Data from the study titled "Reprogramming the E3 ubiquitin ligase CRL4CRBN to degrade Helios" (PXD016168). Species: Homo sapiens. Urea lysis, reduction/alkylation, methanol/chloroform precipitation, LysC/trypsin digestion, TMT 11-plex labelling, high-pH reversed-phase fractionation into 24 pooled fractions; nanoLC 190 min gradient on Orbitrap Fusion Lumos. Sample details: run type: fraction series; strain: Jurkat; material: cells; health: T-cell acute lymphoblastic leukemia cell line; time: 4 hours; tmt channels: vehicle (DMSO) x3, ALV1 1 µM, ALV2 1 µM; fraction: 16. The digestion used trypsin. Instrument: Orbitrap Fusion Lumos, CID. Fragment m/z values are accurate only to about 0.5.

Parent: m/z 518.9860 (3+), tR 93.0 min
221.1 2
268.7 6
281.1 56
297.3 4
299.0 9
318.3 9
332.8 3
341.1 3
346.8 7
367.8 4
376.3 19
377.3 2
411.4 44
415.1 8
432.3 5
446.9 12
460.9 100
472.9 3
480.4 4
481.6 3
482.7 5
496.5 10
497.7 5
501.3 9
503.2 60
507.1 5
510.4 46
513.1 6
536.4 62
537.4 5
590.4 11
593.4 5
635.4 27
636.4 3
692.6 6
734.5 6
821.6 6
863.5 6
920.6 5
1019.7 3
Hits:
1. [TMT6plex]-LHIVQ[Deamidated]VVC[Carbamidomethyl]K[TMT6plex] - 0.99
Mods: a TMT 6/10/11-plex tag on the N-terminus, deamidation on Q5, carbamidomethylation on C8 and a TMT 6/10/11-plex tag on K9 | Calculated mass: 1553.9369 Da | Precursor error: -0.5 ppm | Cleavages seen: 7 of 8 | Protein: Chloride intracellular channel protein 1 (CLIC1, O00299) | Residues: 184-192 | Precursor neutral mass: 1553.936 Da | Order taken from the database: L1-H2
Peak labels: 376.3 (y1); 536.4 (y2); 268.7 (y2^2+); 635.4 (y3); 318.3 (y3^2+); 734.5 (y4); 367.8 (y4^2+); 863.5 (y5); 432.3 (y5^2+); 480.4 (b2); 593.4 (b3); 297.3 (b3^2+); 692.6 (b4); 346.8 (b4^2+); 821.6 (b5); 411.4 (b5^2+); 920.6 (b6); 460.9 (b6^2+); 1019.7 (b7); 510.4 (b7^2+); 590.4 (b8^2+); 501.3 (b7-18^2+); 377.3 (y1 isotope); 537.4 (y2 isotope); 636.4 (y3 isotope)